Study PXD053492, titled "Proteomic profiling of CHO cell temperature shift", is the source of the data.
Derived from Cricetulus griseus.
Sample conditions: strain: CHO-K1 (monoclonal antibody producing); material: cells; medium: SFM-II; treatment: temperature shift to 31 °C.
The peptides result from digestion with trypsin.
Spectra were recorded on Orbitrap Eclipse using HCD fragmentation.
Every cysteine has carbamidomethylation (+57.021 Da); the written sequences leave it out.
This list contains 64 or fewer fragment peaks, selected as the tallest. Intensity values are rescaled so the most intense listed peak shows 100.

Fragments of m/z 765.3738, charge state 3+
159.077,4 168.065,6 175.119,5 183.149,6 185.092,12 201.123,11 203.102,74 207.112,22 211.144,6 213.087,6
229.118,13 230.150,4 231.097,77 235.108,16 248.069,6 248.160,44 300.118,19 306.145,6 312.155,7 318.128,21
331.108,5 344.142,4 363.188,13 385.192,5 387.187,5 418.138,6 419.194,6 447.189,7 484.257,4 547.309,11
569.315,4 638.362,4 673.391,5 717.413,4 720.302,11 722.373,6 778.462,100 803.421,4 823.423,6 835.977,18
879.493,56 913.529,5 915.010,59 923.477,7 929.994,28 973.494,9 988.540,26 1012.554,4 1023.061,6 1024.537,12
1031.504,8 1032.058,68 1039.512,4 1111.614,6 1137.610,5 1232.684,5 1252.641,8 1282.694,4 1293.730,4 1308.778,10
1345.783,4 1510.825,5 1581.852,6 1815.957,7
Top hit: CSTSPGPLELDLTGDLESFKK
Probability correct: 0.90
Mods: only the fixed ones
Calculated monoisotopic mass: 2293.1148 Da
Precursor mass error: -6.6 ppm
Intensity explained: 10%
Bonds covered: 8 of 20
From protein: Rho GDP-dissociation inhibitor 1 (Arhgdia, G3GXB0)
Precursor neutral mass: 2293.100 Da
Order not shown by the fragments: C1-S2, P5-L10, G14-L16, E17-K21
Identified fragments: 929.994 y17^2 | 1024.537 y9 | 973.494 y18^2 | 1252.641 y11 | 923.477 y8 | 248.069 b2 | 418.138 b4-18 | 1137.610 y10 | 331.108 b3-18 | 569.315 y10^2 | 638.362 y5